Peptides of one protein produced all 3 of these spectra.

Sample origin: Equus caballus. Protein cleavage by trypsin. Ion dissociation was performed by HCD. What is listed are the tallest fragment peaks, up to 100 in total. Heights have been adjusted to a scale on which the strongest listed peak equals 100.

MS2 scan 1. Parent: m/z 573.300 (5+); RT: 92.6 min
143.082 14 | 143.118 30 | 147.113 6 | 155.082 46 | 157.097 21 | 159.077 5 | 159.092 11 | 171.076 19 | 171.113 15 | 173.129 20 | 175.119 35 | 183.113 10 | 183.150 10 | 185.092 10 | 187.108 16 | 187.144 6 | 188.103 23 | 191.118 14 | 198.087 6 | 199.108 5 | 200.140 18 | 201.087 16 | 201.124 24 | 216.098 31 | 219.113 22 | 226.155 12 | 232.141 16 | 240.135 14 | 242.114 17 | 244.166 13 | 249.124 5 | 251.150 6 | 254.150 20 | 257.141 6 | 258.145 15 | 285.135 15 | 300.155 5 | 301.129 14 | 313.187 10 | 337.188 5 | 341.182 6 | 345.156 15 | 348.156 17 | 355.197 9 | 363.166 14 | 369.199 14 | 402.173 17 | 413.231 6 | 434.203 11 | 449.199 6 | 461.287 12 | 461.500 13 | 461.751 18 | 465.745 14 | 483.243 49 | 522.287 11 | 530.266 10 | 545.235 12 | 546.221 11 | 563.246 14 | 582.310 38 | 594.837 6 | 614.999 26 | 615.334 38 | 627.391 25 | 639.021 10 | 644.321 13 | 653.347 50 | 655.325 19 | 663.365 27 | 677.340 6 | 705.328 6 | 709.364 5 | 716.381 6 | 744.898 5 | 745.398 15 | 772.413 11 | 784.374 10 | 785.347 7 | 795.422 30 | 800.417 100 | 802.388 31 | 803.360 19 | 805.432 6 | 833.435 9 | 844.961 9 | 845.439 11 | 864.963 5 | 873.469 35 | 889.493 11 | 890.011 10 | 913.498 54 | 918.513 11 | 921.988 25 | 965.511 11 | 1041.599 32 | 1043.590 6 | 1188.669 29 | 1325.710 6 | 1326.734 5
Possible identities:
  NTFAEVTGLSPGVTYHFKIFAVNHGR: 99%
Interpreted peaks: 143.12 (internal-GL-CO), 155.08 (internal-PG), 157.10 (internal-GV), 159.08 (internal-TG), 171.11 (internal-GL), 173.13 (internal-VT-CO), 175.12 (y1), 183.11 (internal-VT-H2O), 185.09 (internal-SP), 188.10 (a2), 191.12 (internal-FA-CO), 198.09 (b2-H2O), 201.09 (internal-AE), 201.12 (internal-VT), 216.10 (b2), 219.11 (internal-FA), 232.14 (y2), 240.14 (internal-VTG-H2O), 242.11 (internal-SPG), 249.12 (internal-TF), 254.15 (internal-PGV), 257.14 (internal-HF-CO), 258.15 (internal-VTG), 285.14 (internal-HF), 300.16 (internal-AEV), 301.13 (internal-YH), 341.18 (internal-SPGV), 345.16 (b3-H2O), 348.16 (internal-FAE), 355.20 (internal-GLSP), 363.17 (b3), 369.20 (y3), 413.23 (internal-HFK), 434.20 (b4), 483.24 (y4), 545.24 (b5-H2O), 546.22 (b5-NH3), 563.25 (b5), 582.31 (y5), 594.84 (y10++), 615.00 (y16+++), 615.33 (y16+++ isotope), 653.35 (y6), 655.33 (internal-PGVTYH), 663.37 (y11++), 744.90 (y12++), 795.42 (y13++), 800.42 (y7), 803.36 (b8-NH3), 844.96 (y14++), 873.47 (y15++), 913.50 (y8), 921.99 (y16++), 965.51 (y17++), 1041.60 (y9), 1188.67 (y10), 1325.71 (y11)

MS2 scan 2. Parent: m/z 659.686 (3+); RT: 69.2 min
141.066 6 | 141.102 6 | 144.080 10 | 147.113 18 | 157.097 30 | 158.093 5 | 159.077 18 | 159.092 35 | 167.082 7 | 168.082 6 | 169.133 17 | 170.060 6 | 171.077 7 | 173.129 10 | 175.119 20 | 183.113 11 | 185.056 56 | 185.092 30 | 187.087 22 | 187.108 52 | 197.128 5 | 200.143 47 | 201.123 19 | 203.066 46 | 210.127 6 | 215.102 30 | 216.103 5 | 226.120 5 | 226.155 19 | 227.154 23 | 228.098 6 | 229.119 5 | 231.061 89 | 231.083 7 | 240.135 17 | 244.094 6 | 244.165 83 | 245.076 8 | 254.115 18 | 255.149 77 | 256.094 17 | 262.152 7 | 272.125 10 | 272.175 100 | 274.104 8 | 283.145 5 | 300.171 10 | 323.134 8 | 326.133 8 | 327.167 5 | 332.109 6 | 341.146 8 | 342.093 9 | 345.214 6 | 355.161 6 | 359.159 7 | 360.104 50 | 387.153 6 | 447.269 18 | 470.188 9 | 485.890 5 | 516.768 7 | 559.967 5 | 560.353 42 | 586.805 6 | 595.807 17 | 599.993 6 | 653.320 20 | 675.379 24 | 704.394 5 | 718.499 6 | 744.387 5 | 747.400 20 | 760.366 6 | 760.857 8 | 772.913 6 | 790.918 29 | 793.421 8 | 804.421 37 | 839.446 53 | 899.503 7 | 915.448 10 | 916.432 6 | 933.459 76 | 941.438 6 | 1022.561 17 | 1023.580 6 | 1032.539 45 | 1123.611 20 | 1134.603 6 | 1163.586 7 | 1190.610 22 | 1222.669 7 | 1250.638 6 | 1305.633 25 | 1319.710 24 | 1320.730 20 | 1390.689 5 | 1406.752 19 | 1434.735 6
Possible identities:
  WLPSSSPVTGYRVTTTPK: 99%
Interpreted peaks: 147.11 (y1), 159.09 (W immonium), 226.16 (y2-H2O), 244.17 (y2), 254.12 (internal-PSS-H2O), 272.13 (internal-PSS), 272.18 (a2), 300.17 (b2), 345.21 (y3), 359.16 (internal-PSSS), 559.97 (y16+++), 747.40 (y14++), 790.92 (y15++), 839.45 (y16++), 1022.56 (y9), 1123.61 (y10), 1222.67 (y11), 1406.75 (y13)

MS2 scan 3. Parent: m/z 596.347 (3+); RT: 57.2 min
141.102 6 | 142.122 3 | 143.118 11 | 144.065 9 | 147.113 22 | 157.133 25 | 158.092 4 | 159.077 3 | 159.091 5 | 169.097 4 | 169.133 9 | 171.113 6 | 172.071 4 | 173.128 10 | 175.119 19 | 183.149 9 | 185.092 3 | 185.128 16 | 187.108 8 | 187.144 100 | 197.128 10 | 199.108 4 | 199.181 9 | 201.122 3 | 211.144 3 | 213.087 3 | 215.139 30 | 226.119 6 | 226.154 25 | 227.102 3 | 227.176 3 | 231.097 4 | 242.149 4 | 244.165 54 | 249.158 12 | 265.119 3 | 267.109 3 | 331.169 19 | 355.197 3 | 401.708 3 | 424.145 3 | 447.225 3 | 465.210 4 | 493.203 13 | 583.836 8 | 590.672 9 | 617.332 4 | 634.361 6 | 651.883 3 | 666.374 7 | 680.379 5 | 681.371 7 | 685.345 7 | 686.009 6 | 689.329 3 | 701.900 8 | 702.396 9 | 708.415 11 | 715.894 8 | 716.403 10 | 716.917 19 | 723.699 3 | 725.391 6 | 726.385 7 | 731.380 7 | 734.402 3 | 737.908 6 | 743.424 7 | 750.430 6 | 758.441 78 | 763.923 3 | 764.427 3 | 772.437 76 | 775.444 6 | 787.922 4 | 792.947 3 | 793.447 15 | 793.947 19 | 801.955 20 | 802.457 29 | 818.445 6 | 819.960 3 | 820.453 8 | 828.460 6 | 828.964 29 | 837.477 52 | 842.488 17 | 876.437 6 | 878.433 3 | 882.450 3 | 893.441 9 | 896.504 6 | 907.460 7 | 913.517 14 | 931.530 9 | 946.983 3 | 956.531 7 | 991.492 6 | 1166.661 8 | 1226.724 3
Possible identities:
  IAGYRLTVGLTRGGQPK: 99%
Interpreted peaks: 147.11 (y1), 157.13 (a2), 185.13 (b2), 226.15 (y2-H2O), 242.15 (b3), 244.17 (y2), 355.20 (y3-NH3), 590.67 (precursor-NH3+++), 708.42 (b14++), 726.39 (y7-NH3), 763.92 (b15-NH3++), 764.43 (b15-NH3++ isotope), 772.44 (b15++), 775.44 (b7), 792.95 (y15-H2O++), 793.45 (y15-NH3++), 793.95 (y15-NH3++ isotope), 801.96 (y15++), 802.46 (y15++ isotope), 828.46 (y16-H2O++), 828.96 (y16-NH3++), 837.48 (y16++), 913.52 (y9), 931.53 (b9), 1226.72 (y12)

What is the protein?
Fibronectin (FN1, Q28377).